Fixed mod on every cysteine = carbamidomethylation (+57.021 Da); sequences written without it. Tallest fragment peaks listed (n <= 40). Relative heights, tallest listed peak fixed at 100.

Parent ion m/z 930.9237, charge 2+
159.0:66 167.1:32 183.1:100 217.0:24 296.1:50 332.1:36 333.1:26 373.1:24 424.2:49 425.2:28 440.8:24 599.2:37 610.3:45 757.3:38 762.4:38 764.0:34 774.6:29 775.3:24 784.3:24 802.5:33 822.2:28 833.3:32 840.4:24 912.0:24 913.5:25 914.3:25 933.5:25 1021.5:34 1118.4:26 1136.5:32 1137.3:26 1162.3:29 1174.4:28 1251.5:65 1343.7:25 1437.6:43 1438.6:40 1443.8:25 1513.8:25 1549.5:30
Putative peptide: [Delta:H(2)C(2)]-VGIQWDDGSDYHDVTK (confidence 90%)
Modifications: an acetaldehyde adduct on the N-terminus | Share of listed intensity explained: 51% | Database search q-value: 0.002 | Neutral mass: 1859.833 Da
Peak assignments:
159.0 66 W immonium
167.1 32 ?
183.1 100 b2
217.0 24 ?
296.1 50 b3
332.1 36 ?
333.1 26 ?
373.1 24 ?
424.2 49 b4
425.2 28 ?
440.8 24 ?
599.2 37 y5
610.3 45 b5
757.3 38 ?
762.4 38 y6
764.0 34 ?
774.6 29 ?
775.3 24 ?
784.3 24 ?
802.5 33 ?
822.2 28 b7-H2O
833.3 32 ?
840.4 24 b7
912.0 24 ?
913.5 25 ?
914.3 25 ?
933.5 25 ?
1021.5 34 y9
1118.4 26 y10-H2O
1136.5 32 y10
1137.3 26 y10 iso1
1162.3 29 ?
1174.4 28 ?
1251.5 65 y11
1343.7 25 ?
1437.6 43 y12
1438.6 40 y12 iso1
1443.8 25 ?
1513.8 25 ?
1549.5 30 ?

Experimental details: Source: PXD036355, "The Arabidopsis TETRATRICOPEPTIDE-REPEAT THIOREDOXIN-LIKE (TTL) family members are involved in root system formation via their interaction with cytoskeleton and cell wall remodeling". Species sampled: Arabidopsis thaliana. The sample: material: seedlings (2-week-old); extract: anti-GFP immunoprecipitate. Digestion protease: trypsin. Instrument for these spectra: Orbitrap Fusion. Expect fragment mass errors of up to 0.5 m/z.